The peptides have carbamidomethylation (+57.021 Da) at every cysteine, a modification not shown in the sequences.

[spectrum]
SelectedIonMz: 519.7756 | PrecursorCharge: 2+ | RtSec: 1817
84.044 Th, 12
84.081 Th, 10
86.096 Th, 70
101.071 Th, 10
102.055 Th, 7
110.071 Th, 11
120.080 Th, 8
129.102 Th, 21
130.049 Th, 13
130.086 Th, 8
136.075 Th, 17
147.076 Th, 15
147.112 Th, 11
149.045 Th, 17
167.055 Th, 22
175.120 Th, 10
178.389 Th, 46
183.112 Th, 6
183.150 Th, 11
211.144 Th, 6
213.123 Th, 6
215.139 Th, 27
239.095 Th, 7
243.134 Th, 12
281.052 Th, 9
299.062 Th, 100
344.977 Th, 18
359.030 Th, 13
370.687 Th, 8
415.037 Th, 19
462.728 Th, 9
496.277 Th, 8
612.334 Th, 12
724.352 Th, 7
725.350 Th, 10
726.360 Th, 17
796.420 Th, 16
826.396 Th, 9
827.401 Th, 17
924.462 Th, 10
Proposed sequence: LENSVTFTK (90%)
PTMs: none
Explained intensity: 32%
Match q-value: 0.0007
Protein: Transmembrane protease serine 11D (TMPRSS11D, O60235)
Observed mass: 1037.537 Da
Peak identities:
86.10 imm(L/I)
215.14 a(2)
129.10 y(1)-H2O
796.42 y(7)
84.04 imm(E-H2O)
243.13 b(2)
147.11 y(1)
84.08 imm(K-NH3)
496.28 y(4)
130.09 y(1)-NH3
120.08 imm(F)
102.06 imm(E)

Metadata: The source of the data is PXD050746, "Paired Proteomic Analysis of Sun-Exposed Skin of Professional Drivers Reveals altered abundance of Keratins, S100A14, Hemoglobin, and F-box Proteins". The material is from Homo sapiens. Paired proteomic study of facial skin from professional drivers, whose one side of the face receives more sun through the vehicle window than the other. Each participant gave one sample from each side of the face; this dataset is the validation cohort of seven bus drivers, compared to an earlier cohort measured on another instrument. Sample details: material: facial skin (microdermabrasion sample). Protein cleavage by trypsin. Instrument: Orbitrap Fusion Lumos, HCD.